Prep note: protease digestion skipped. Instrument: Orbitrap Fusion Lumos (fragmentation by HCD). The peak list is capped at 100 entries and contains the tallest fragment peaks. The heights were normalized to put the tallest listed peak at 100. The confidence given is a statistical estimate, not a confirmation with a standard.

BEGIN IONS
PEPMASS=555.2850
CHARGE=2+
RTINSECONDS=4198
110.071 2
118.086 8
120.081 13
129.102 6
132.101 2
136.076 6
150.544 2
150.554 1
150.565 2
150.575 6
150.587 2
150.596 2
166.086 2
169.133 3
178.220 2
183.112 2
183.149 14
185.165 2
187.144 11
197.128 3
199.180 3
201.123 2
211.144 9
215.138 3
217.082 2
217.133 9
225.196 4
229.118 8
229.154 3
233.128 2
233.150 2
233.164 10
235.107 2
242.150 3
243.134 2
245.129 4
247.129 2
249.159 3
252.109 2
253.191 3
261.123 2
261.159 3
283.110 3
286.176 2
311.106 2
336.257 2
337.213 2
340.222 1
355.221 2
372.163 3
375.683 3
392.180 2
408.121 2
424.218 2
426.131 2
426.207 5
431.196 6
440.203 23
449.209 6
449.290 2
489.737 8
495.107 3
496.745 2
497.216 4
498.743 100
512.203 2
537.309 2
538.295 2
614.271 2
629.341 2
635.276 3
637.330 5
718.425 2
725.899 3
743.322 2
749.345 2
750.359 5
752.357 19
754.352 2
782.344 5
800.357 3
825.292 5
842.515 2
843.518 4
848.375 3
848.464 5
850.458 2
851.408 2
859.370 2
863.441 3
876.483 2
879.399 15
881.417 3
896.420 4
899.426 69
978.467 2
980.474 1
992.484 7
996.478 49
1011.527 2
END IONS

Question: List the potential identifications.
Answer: LPFDRFSEV
Match confidence: 0.99
Close rivals: n/a

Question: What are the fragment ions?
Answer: {"118.086": "y(1)+", "120.081": "imm(F)", "183.149": "a(2)+", "211.144": "b(2)+", "217.082": "internal SE", "217.133": "internal PF-CO", "229.118": "y(2)-H2O+", "235.107": "internal FS", "245.129": "internal PF", "247.129": "y(2)+", "489.737": "y(8)-H2O++", "496.745": "b(8)++", "498.743": "y(8)++", "629.341": "b(5)+", "637.330": "y(5)+", "750.359": "internal PFDRFS", "752.357": "y(6)+", "863.441": "b(7)+", "881.417": "y(7)-H2O+", "899.426": "y(7)+", "978.467": "y(8)-H2O+", "992.484": "b(8)+", "996.478": "y(8)+"}

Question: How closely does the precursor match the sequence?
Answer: Calculated m/z 555.2849 implies an error of +0.1 ppm.